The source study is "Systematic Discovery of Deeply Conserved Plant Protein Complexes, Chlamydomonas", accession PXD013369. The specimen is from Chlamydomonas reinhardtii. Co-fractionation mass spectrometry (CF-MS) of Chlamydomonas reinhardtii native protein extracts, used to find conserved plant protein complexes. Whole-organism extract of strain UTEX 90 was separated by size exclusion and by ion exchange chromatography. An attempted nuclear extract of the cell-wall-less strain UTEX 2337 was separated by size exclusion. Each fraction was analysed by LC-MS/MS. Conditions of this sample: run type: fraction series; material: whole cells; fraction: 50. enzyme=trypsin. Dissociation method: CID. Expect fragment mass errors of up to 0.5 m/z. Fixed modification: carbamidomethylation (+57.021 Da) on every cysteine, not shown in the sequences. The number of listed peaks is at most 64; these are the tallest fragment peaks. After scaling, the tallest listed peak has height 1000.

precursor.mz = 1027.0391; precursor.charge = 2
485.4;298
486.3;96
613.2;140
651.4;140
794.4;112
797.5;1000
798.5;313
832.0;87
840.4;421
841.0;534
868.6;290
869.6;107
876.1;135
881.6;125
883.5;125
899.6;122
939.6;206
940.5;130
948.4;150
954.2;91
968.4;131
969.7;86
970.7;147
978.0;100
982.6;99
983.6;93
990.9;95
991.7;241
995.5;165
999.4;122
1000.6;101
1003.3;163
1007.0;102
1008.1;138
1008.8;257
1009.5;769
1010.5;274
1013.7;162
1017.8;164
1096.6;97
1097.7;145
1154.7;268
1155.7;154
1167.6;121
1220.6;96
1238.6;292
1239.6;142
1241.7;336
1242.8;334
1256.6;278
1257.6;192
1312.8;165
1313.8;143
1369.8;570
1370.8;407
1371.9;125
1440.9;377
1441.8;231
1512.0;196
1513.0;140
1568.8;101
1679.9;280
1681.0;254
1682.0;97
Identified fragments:
485.4 → y5
797.5 → y8
868.6 → y9
939.6 → y10
1097.7 → y12
1154.7 → y13
1241.7 → y14
1312.8 → y15
1369.8 → y16
1440.9 → y17
1512.0 → y18
1679.9 → y20
840.4 → y20^2+
876.1 → y21^2+
991.7 → y24^2+
899.6 → b12
1256.6 → b17
1568.8 → b20
954.2 → b24^2+
794.4 → b11-H2O
1009.5 → b14-H2O
1096.6 → b15-H2O
1167.6 → b16-H2O
1238.6 → b17-H2O
486.3 → y5 isotope
798.5 → y8 isotope
869.6 → y9 isotope
940.5 → y10 isotope
1010.5 → b14-H2O isotope
1155.7 → y13 isotope
1239.6 → b17-H2O isotope
1257.6 → b17 isotope
1313.8 → y15 isotope
1370.8 → y16 isotope
1441.8 → y17 isotope
1513.0 → y18 isotope
1681.0 → y20 isotope
ID: ASGSAPAAAGASGASAAPSKPAAVK
Posterior probability: 99%
Chemical formula: C86H145N27O31 | Theoretical neutral mass: 2052.0600 Da | Precursor mass error: +1.8 ppm | Cleavages seen: 15 of 24 | Source protein: Uncharacterized protein (CHLRE_11g467400v5, A0A2K3D818) | Neutral mass: 2052.064 Da | Residues whose order the peaks leave open: S2-S4, P6-A7, A14-S15, P18-K20, P21-V24